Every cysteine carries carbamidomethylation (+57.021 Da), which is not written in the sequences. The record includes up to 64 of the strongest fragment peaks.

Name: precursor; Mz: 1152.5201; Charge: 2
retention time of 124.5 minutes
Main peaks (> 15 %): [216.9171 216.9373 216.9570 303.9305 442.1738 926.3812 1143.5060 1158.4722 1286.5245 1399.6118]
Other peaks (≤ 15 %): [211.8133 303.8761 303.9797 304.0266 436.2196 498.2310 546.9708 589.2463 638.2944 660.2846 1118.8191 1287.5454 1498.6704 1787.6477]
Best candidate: QGLCFAEVLQTMCQMASSSR, 90%
Chemical formula: C93H154N28O32S4 | Monoisotopic mass: 2303.0167 Da | Intensity explained: 43% | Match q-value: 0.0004 | Protein match: Fibrillin-2 (Fbn2, Q61555) | Position in protein: 2376-2395 | Organism: Mus musculus | Neutral mass: 2303.026 Da | Order not fixed by the main ion series: Q1-E7, T11-M12, C13-Q14, M15-A16, S17-R20
Fragment matches:
1399.6118 y12
1143.5060 precursor-H2O 2+
1158.4722 y10
1286.5245 y11
926.3812 y8
442.1738 b4-NH3
436.2196 y4
638.2944 y6
1498.6704 y13
589.2463 b5-NH3
660.2846 b6-NH3

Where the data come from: The sample analysed here came from Mus musculus. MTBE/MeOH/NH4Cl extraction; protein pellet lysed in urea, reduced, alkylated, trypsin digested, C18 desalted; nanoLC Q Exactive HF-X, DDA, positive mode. Sample conditions: genotype: wild type; health: healthy. The proteins underwent trypsin digestion. Fragmentation was carried out by HCD, with Q Exactive HF-X as the instrument.